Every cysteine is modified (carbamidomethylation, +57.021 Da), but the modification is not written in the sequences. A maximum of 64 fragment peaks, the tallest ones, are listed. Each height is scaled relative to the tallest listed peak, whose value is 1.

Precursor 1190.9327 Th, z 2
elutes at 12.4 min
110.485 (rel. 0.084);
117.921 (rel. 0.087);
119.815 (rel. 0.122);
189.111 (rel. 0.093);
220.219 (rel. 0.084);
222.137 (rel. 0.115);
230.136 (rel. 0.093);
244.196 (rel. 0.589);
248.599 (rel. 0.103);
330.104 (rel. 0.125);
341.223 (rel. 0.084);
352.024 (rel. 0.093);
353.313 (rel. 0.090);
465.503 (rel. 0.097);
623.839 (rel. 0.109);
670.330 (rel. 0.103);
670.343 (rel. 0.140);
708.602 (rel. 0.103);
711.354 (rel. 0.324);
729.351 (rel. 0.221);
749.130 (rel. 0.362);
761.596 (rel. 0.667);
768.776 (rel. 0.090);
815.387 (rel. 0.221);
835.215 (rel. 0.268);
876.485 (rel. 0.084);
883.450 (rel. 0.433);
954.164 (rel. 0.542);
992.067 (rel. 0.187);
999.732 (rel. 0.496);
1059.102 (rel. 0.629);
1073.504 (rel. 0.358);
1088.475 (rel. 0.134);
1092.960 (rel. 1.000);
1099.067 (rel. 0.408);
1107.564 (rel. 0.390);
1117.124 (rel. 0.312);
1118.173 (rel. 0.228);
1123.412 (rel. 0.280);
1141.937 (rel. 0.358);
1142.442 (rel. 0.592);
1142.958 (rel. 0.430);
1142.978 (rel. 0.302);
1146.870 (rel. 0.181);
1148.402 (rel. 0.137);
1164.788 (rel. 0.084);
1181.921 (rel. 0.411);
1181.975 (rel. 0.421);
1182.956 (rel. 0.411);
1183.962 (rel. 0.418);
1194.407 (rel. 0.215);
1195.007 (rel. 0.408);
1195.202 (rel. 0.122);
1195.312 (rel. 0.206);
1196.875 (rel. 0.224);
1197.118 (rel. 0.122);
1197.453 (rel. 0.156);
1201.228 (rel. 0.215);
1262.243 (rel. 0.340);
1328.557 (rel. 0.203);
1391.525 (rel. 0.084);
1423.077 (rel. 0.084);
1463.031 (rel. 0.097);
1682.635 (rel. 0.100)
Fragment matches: 341.223: y3 +PPK; 815.387: y7; 835.215: b6; 1141.937: precursor-H3PO4++; 1181.921: precursor-H2O++; 1142.442: precursor-H3PO4++ isotope
Putative peptide: NKEES(ph)S(ph)DDEDKESEEEPPK
How sure: 55%
Runners-up: anything else, 45%

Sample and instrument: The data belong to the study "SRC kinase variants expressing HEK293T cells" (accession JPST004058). The analysed material came from Homo sapiens. Recorded for this sample: strain: HEK293T; material: cell lysate; extract: TiO2 phosphopeptide enrichment. Proteolysis: trypsin.